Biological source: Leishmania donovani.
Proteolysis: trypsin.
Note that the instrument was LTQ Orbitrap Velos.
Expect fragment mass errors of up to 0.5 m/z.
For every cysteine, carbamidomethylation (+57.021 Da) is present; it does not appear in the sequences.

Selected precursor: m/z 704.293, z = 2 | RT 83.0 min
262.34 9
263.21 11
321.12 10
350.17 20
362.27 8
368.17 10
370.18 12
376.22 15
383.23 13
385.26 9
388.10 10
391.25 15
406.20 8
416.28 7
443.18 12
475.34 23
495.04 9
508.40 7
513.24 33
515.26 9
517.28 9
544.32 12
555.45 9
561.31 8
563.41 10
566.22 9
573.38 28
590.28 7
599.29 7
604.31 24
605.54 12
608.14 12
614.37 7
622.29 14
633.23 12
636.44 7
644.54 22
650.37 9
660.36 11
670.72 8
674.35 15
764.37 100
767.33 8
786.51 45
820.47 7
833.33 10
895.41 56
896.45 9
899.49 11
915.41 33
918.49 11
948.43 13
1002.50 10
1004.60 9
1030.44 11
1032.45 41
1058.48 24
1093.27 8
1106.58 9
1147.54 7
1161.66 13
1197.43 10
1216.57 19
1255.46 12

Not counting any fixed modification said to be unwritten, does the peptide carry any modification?
No.

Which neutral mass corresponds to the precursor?
Mass (neutral) 1406.571 Da, computed as (m/z − 1.00728) × 2.

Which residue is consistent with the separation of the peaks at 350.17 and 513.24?
gap=163.07; residue=tyrosine (Y); residue mass=163.06

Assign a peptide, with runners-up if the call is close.
GYEYMCEVNSR (99%)

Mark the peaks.
y3 (376.22), y4 (475.34), y5 (604.31), y6 (764.37), y7 (895.41), y8 (1058.48), b3 (350.17), b4 (513.24), b8 (1032.45), b7-H2O (915.41), y7 isotope (896.45)

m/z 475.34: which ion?
The signal at m/z 475.34 corresponds to y4, namely the last 4 residues (VNSR), charge 1+.

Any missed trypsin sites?
No.

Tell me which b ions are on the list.
b3, b4 and b8.